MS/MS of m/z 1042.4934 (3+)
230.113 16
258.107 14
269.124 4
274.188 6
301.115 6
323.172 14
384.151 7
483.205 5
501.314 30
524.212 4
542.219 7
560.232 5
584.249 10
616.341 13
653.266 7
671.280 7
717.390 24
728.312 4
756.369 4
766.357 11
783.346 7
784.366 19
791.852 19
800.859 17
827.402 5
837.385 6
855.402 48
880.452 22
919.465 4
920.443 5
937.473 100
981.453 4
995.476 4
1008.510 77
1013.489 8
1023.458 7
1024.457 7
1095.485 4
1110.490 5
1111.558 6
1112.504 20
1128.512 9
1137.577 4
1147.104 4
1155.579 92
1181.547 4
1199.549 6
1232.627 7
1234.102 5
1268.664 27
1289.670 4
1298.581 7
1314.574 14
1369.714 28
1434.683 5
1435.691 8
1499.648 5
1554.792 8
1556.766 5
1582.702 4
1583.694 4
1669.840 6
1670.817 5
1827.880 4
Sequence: (cam)-AEPPQC(cam)TSLAWSADGQTLFAGYTDNLVR (prob. 50%) / AE(cam)PPQC(cam)TSLAWSADGQTLFAGYTDNLVR (prob. 20%) / something else (prob. 30%)
Ion assignments, assuming the first: 274.188 [y_2+]; 501.314 [y_4+]; 616.341 [y_5+]; 717.390 [y_6+]; 880.452 [y_7+]; 937.473 [y_8+]; 1008.510 [y_9+]; 1155.579 [y_10+]; 1268.664 [y_11+]; 1369.714 [y_12+]; 1554.792 [y_14+]; 1827.880 [y_17+]; 1434.683 [y_26++]; 258.107 [b_2+]; 1112.504 [b_10+]; 1298.581 [b_11+]; 919.465 [y_8-H2O+]; 920.443 [y_8-NH3+]; 1137.577 [y_10-H2O+]; 1023.458 [b_9-H2O+]; 1095.485 [b_10-NH3+]; 230.113 [a_2+]; 301.115 [internal-DGQ]; 323.172 [internal-PPQ]; 483.205 [internal-PPQC(cam)]; 584.249 [internal-PPQC(cam)T]; 671.280 [internal-PPQC(cam)TS]; 1024.457 [b_9-H2O+ iso1]

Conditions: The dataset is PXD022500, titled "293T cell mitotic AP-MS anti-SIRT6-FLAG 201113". Sampled organism(s): Homo sapiens. Sample conditions: strain: HEK293T; material: cells; treatment: paclitaxel (mitotic arrest); time: mitosis; medium: DMEM with 10% fetal bovine serum; extract: anti-FLAG immunoprecipitation, in-gel digest. The peptides result from digestion with trypsin. Instrument used: Q Exactive HF. Fragmentation used: HCD.